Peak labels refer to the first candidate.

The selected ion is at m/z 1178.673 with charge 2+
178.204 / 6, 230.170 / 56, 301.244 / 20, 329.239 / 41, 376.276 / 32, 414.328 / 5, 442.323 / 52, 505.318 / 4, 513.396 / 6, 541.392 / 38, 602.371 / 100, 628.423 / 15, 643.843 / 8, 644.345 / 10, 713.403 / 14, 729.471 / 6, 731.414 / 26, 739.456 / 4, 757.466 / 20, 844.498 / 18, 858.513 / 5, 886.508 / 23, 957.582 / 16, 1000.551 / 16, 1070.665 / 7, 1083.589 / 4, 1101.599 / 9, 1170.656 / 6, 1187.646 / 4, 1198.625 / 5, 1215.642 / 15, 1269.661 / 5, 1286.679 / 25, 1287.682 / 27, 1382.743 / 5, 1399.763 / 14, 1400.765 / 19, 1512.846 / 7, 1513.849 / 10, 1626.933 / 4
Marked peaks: [(376.276, "y(1) +K[TMT6plex]"), (505.318, "y(2) +E"), (602.371, "y(3) +P"), (731.414, "y(4) +E"), (844.498, "y(5) +I"), (957.582, "y(6) +I"), (1070.665, "y(7) +I"), (329.239, "b(1) +[TMT6plex]-V"), (442.323, "b(2) +L"), (541.392, "b(3) +V"), (628.423, "b(4) +S"), (757.466, "b(5) +E"), (886.508, "b(6) +E"), (1000.551, "b(7) +N"), (1101.599, "b(8) +T"), (1215.642, "b(9) +N"), (1286.679, "b(10) +A"), (1399.763, "b(11) +I"), (1512.846, "b(12) +I"), (713.403, "y(4)-18"), (739.456, "b(5)-18"), (1083.589, "b(8)-18"), (1198.625, "b(9)-17"), (1269.661, "b(10)-17"), (1382.743, "b(11)-17"), (301.244, "a(1)"), (414.328, "a(2)"), (513.396, "a(3)"), (729.471, "a(5)"), (858.513, "a(6)"), (1187.646, "a(9)"), (230.170, "cleaved tag"), (1287.682, "b(10)+i"), (1400.765, "b(11)+i"), (1513.849, "b(12)+i")]
Shortlist: {"[TMT6plex]-VLVSEENTNAIIIEPEK[TMT6plex]": "99%"}
Intensity explained: 95%; Bond coverage: 16 of 16; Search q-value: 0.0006; Peptide ends: one end was not made by the enzyme; Residues whose order the peaks leave open: none

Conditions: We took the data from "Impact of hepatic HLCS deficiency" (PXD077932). Sampled organism(s): Mus musculus. Experimental condition: run type: fraction series; material: liver; genotype: Hlcs floxed; time: 24 h fasted; tmt mix: eGFP-injected control and iCre-injected Hlcs liver knockout; fraction: 1. Cleavage enzyme: trypsin. The instrument in this experiment was Orbitrap Fusion Lumos; ions were fragmented by HCD.